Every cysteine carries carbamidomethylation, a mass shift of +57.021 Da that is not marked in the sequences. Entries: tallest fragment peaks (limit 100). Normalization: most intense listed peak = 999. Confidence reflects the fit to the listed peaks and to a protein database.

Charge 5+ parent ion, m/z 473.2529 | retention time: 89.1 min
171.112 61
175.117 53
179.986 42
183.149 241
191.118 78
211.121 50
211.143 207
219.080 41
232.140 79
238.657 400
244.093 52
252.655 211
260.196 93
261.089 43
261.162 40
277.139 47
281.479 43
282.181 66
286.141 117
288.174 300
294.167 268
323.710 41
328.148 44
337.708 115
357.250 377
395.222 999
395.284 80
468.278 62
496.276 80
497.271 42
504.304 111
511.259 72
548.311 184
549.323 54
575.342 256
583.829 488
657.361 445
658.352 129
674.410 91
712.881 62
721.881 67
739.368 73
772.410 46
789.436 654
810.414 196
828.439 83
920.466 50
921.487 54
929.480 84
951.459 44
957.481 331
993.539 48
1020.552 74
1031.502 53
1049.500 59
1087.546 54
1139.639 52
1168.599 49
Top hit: RHPLAVDMEFAARPDGLEPLK
ID confidence: 99%
Modified residues: none
Calculated monoisotopic mass: 2361.2263 Da
Precursor error: +0.8 ppm
Share of listed intensity explained: 70%
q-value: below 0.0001
Taxon: Cupriavidus metallidurans
Residues the ladder does not order: R1-H2, P3-L4, A12-E18, L20-K21
Assignments: internal AV = 171.11, internal PL-CO = 183.15, internal PL = 211.14, b4 2+ = 252.66, y2 = 260.20, internal ME = 261.09, b2-NH3 = 277.14, internal PLA = 282.18, internal AVD = 286.14, b5 2+ = 288.17, b2 = 294.17, b6 2+ = 337.71, y3 = 357.25, b7 2+ = 395.22, y4-H2O = 468.28, internal PLAVD = 496.28, b4 = 504.30, y10 2+ = 548.31, b5 = 575.34, y11 2+ = 583.83, y12 2+ = 657.36, b6 = 674.41, y13-H2O 2+ = 712.88, y13 2+ = 721.88, b7-NH3 = 772.41, b7 = 789.44, b8 = 920.47, b9-H2O = 1031.50

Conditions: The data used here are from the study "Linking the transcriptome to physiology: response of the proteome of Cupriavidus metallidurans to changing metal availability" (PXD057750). Material from Cupriavidus metallidurans CH34 was analysed. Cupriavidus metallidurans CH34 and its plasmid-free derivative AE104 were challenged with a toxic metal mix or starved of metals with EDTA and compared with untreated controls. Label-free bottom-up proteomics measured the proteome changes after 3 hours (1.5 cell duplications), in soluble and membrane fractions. Recorded for this sample: medium: Tris-buffered mineral salt medium with sodium gluconate. Proteins were cut into peptides with trypsin. The fragmentation method was HCD, and the measurements were made on Orbitrap Exploris 480.